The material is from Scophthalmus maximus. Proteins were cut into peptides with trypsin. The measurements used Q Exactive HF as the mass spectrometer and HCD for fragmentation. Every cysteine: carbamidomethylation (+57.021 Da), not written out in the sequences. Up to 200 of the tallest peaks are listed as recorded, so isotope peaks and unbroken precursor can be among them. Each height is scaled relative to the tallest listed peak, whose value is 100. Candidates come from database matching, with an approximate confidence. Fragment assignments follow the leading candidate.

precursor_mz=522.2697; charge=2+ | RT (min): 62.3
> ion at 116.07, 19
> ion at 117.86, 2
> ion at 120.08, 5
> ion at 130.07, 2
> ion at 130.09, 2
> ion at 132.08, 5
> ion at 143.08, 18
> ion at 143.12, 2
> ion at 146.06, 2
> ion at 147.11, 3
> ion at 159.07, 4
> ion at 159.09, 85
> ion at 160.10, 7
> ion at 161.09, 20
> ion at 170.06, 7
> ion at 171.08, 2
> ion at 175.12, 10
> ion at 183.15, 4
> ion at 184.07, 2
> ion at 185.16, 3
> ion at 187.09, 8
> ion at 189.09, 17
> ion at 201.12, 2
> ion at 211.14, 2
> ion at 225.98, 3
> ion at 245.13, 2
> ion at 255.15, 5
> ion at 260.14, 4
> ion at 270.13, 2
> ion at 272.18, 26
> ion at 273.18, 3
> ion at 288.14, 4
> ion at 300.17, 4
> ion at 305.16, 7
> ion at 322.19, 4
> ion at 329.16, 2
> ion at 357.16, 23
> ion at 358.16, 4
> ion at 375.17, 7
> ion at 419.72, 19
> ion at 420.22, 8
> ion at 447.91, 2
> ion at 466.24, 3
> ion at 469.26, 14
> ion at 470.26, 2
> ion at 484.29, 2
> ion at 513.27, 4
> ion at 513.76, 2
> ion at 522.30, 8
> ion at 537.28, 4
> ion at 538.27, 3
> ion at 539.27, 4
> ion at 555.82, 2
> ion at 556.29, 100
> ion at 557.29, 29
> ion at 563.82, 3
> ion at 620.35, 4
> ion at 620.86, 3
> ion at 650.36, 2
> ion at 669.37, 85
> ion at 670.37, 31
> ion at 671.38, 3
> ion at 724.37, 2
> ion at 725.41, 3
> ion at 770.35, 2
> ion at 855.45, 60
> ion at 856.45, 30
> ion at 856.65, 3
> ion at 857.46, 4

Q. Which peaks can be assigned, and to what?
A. 175.12 y1 | 322.19 y2 | 469.26 y3 | 556.29 y4 | 669.37 y5 | 855.45 y6 | 189.09 b2 | 375.17 b3 | 305.16 y2-NH3 | 419.72 y6-NH3 2+ | 171.08 b2-H2O | 357.16 b3-H2O | 161.09 a2 | 513.27 precursor-H2O 2+ | 201.12 internal IS | 260.14 internal TW-CO | 270.13 internal TW-H2O | 272.18 internal WI-CO | 288.14 internal TW | 300.17 internal WI | 120.08 imm F | 159.09 imm W | 160.10 imm W isotope | 273.18 internal WI-CO isotope | 358.16 b3-H2O isotope | 420.22 y6-NH3 2+ isotope | 470.26 y3 isotope | 557.29 y4 isotope | 670.37 y5 isotope | 671.38 y5 2nd isotope | 856.45 y6 isotope | 857.46 y6 2nd isotope

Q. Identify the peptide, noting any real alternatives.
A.
1. STWISFFR [99%]